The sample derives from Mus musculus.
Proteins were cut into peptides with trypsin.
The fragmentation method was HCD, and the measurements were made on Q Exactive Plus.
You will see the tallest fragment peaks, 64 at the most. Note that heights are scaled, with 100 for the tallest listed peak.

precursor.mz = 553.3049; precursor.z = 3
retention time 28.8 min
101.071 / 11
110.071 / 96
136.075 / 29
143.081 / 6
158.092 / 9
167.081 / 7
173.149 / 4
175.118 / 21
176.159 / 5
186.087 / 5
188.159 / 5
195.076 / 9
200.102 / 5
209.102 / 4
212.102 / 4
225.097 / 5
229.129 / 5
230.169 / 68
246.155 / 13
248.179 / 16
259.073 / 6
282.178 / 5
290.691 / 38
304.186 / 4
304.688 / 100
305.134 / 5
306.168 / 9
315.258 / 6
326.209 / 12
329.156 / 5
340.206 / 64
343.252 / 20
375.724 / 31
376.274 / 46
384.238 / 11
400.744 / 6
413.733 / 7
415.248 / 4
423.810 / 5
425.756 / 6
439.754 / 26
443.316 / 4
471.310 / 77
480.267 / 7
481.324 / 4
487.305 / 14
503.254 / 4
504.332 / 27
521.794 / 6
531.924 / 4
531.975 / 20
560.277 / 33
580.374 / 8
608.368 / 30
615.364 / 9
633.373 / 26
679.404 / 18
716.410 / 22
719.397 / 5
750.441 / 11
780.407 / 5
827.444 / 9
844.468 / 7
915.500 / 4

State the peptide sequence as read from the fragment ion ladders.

Charge 3+ and m/z 553.3049 put the neutral mass of the precursor at 1656.893 Da.

Reading the y ions from the C-terminus, with water plus a proton (19.018) as the start:
y1 376.274: +357.256 = K(+229.16)
y2 504.332: +128.058 = Q
y3 633.373: +129.041 = E
y4 780.407: +147.034 = M(+15.99)
Beyond the last y ion, up to the whole peptide (MH+): 877.49 = a gap, not read here

Series: b; read from: N-terminus; start: a proton (1.007):
b1 343.252: +342.245 = L/I with the terminal +229.16
b2 471.310: +128.058 = Q
b3 608.368: +137.058 = H
b4 679.404: +71.036 = A
b5 750.441: +71.037 = A

Between the cleavages of b 750.441 and y 780.407, by the precursor mass: 128.06 = Q

Matched to [+229.1629]-LQHAAQM[+15.9949]EQK[+229.1629], 1656.902 Da calc. The ladders do not distinguish L from I.

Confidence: 99%
Peaks accounted for:
y(1) 376.274
y(2) 504.332
y(3) 633.373
y(4) 780.407
b(1) 343.252
b(2) 471.310
b(3) 608.368
b(3)^2+ 304.688
b(4) 679.404
b(4)^2+ 340.206
b(5) 750.441
b(5)^2+ 375.724
b(6)^2+ 439.754
y(2)-17 487.305
y(3)-18 615.364
y(4)-64 716.410
y(5)-64 844.468
y(6)-64 915.500
a(1) 315.258
a(2) 443.316
a(3) 580.374
parent-64^3+ 531.975
AA internal 143.081
AQ internal 200.102
HA internal 209.102
Imm-Q 101.071
Imm-H 110.071
intact tag 230.169